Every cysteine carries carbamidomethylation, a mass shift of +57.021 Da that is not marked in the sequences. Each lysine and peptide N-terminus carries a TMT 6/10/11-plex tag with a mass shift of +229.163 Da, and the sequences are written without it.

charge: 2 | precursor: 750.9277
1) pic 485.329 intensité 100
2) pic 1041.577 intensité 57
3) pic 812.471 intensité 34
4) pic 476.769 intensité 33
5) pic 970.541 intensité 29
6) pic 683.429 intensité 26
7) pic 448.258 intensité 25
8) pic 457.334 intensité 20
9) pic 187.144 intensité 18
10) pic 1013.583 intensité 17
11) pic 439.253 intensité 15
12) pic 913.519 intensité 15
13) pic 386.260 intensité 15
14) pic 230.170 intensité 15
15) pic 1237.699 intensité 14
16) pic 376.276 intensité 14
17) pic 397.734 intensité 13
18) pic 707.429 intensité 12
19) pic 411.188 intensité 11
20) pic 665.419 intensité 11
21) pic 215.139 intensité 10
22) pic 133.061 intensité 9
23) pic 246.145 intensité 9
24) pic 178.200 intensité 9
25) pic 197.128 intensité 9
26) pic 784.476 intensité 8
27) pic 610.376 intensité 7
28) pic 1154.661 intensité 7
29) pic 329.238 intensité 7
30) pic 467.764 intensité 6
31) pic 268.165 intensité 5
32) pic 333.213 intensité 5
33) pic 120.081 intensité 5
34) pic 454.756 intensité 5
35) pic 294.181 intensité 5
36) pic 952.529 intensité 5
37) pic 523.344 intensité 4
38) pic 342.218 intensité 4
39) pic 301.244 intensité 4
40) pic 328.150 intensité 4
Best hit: VGVPTETGALTLN
ID confidence: very strong, 99%
Formula: C63[13C]4H114N15[15N]O22; Theoretical neutral mass: 1499.8398 Da; Precursor mass error: +0.7 ppm; Share of listed intensity explained: 71%; Cleavages seen: 11 of 12; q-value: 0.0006; Precursor neutral mass: 1499.841 Da; Termini: one end was not made by the enzyme
Peak annotations: 485.33: b3 | 1041.58: b9 | 812.47: b6 | 970.54: b8 | 683.43: b5 | 457.33: a3 | 187.14: int(LT-28) | 1013.58: a9 | 913.52: b7 | 386.26: b2 | 230.17: tag ion | 1237.70: b11-18 | 665.42: b5-18 | 215.14: int(LT) | 133.06: y1 | 246.15: y2 | 197.13: int(VP) | 784.48: a6 | 1154.66: b10 | 329.24: b1 | 952.53: b8-18 | 301.24: a1 | 328.15: int(PTE)

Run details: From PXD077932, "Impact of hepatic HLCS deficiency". The sample under study is from Mus musculus. Recorded for this sample: run type: fraction series; material: liver; genotype: Hlcs floxed; time: 24 h fasted; tmt mix: eGFP-injected control and iCre-injected Hlcs liver knockout; fraction: 1. Protease: trypsin. Mass spectrometer: Orbitrap Fusion Lumos. Fragmentation method: HCD.